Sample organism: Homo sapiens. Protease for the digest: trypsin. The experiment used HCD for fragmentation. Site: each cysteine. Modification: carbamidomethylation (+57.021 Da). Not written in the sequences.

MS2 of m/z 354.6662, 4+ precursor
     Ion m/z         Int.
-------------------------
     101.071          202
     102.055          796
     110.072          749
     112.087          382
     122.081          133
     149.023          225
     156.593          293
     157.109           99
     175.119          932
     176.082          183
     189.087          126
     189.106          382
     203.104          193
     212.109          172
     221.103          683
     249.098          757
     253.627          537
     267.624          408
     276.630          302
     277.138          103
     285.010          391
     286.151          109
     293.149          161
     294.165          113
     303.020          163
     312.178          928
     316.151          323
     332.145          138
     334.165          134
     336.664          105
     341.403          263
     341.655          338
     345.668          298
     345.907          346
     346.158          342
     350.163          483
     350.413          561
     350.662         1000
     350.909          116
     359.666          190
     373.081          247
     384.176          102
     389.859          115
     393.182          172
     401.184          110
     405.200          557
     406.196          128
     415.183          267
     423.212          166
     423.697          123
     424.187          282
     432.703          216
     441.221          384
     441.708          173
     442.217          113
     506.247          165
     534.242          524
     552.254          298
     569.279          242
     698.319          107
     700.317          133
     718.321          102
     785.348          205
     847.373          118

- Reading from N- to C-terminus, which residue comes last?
  Arginine, symbol R.

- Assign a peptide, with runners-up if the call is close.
  #1 (-17.03)-QHREPSEQEHR (99%)

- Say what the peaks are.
  350.662: b6-H2O^2
175.119: y1
312.178: y2
102.055: imm(E)
249.098: b2
110.072: imm(H)
221.103: a2
350.413: precursor-NH3^4
405.200: b3
534.242: b4
350.163: precursor-H2O^4
267.624: b4^2
441.221: y3
112.087: imm(R-NH3)
316.151: b5^2
276.630: y4-NH3^2
552.254: y4-NH3
156.593: y2^2
424.187: b7^2
415.183: b7-H2O^2
569.279: y4
432.703: y7-H2O^2
785.348: y6
101.071: imm(Q)
203.104: b3^2
359.666: b6^2
441.708: y7^2
393.182: y6^2
212.109: y3-H2O^2
423.212: y3-H2O
506.247: a4
700.317: b6-H2O
847.373: b7
389.859: y9^3
294.165: y2-H2O
286.151: int. RE
698.319: y5
384.176: y6-H2O^2
718.321: b6
157.109: y1-H2O